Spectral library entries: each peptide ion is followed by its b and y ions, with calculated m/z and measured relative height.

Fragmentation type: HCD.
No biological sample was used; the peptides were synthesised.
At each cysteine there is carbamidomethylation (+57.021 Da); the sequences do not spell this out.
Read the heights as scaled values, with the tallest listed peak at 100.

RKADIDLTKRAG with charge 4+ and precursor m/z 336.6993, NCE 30
143.105 2 b2(2+)
147.076 3 y2
178.624 8 b3(2+)
216.140 5 y4(2+)
236.137 24 b4(2+)
266.664 15 y5(2+)
285.203 23 b2
292.679 12 b5(2+)
303.178 43 y3
323.206 24 y6(2+)
350.193 61 b6(2+)
356.240 12 b3
380.719 30 y7(2+)
406.735 5 b7(2+)
431.272 100 y4
437.261 10 y8(2+)
471.267 44 b4
494.775 15 y9(2+)
532.320 81 y5
584.352 8 b5
645.404 17 y6
699.378 41 b6
760.431 28 y7

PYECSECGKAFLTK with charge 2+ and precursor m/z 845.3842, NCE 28
147.113 28 y1
248.160 83 y2
261.123 69 b2
361.245 45 y3
390.166 70 b3
508.313 30 y4
550.197 32 b4
579.350 36 y5
591.731 17 b10(2+)
650.805 25 y11(2+)
665.266 6 b11(2+)
715.326 100 y12(2+)
721.808 9 b12(2+)
764.466 25 y7
766.271 18 b6
772.331 19 b13(2+)
796.858 79 y13(2+)
924.497 40 y8
926.302 24 b7
1053.540 22 y9
1111.418 21 b9
1140.572 47 y10
1182.455 19 b10
1300.602 59 y11
1329.524 20 b11
1429.645 42 y12
1442.608 21 b12

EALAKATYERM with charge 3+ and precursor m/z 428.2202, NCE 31
150.058 7 y1
201.087 8 b2
299.636 7 y4(2+)
306.159 22 y2
314.171 1 b3
435.202 71 y3
449.726 58 y7(2+)
485.245 68 y8(2+)
541.787 29 y9(2+)
577.305 10 y10(2+)
598.265 76 y4
699.313 56 y5
770.350 100 y6
898.445 10 y7
969.482 4 y8

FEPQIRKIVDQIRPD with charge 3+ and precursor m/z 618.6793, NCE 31
277.118 17 b2
387.199 12 y3
500.283 4 y4
506.801 2 b8(2+)
613.848 2 b10(2+)
620.362 2 y10(2+)
628.341 12 y5
676.904 5 y11(2+)
740.933 6 y12(2+)
743.368 7 y6
789.460 100 y13(2+)
842.437 4 y7
853.981 4 y14(2+)

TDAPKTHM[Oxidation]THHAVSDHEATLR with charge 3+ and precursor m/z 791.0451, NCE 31
175.119 33 y1
217.082 67 b2
288.119 25 b3
568.761 17 b10(2+)
614.314 17 b6
618.310 100 y11(2+)
637.291 25 b11(2+)
672.809 33 b12(2+)
726.389 75 y6
737.363 17 y13(2+)
810.881 25 y14(2+)
823.373 25 b15(2+)
879.410 42 y15(2+)
928.448 75 y8
929.934 50 y16(2+)
993.982 25 y17(2+)
1027.517 75 y9
1042.508 50 y18(2+)
1098.554 83 y10
1136.515 17 b10
1235.613 25 y11

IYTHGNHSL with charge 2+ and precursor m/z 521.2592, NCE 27
110.071 8 Imm-H
132.102 3 y1
219.134 29 y2
277.155 44 b2
332.662 31 y6(2+)
356.193 10 y3
378.202 10 b3
383.186 83 y7(2+)
412.196 32 b7(2+)
455.712 87 b8(2+)
464.717 94 y8(2+)
470.236 7 y4
515.261 8 b4
527.257 35 y5
664.316 43 y6
686.326 6 b6
765.364 100 y7
823.385 20 b7
910.417 7 b8
928.427 28 y8

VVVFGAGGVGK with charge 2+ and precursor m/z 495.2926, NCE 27
199.144 100 b2
204.134 5 y2
298.213 24 b3
303.203 2 y3
346.690 4 y8(2+)
360.224 2 y4
396.224 11 y9(2+)
417.246 6 y5
445.281 1 b4
488.283 5 y6
545.304 45 y7
692.373 52 y8
791.441 67 y9
890.509 4 y10

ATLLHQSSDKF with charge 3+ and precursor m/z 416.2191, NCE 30
166.086 97 y1
173.092 38 b2
294.181 29 y2
409.208 7 y3
424.698 100 y7(2+)
481.241 63 y8(2+)
496.240 7 y4
537.783 40 y9(2+)
583.272 23 y5
588.306 28 y10(2+)
711.331 25 y6
848.390 33 y7
961.474 10 y8

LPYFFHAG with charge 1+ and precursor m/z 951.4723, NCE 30
211.144 17 b2
284.135 100 y3
374.207 20 b3
431.204 19 y4
521.276 23 b4
578.272 26 y5
668.344 12 b5
805.403 29 b6
838.388 14 y7
876.440 17 b7

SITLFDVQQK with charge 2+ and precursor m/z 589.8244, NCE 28
147.113 7 y1
201.123 36 b2
275.171 7 y2
302.171 25 b3
382.701 2 y6(2+)
403.230 7 y3
415.255 4 b4
439.243 1 y7(2+)
489.766 3 y8(2+)
502.298 15 y4
562.324 2 b5
617.325 30 y5
764.394 100 y6
877.478 35 y7
978.525 94 y8
1032.536 1 b9

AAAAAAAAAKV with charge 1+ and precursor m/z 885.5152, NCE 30
214.119 15 b3
246.181 7 y2
285.156 31 b4
317.218 7 y3
356.193 59 b5
388.255 12 y4
427.230 77 b6
459.293 19 y5
498.267 100 b7
530.330 12 y6
569.304 77 b8
640.341 22 b9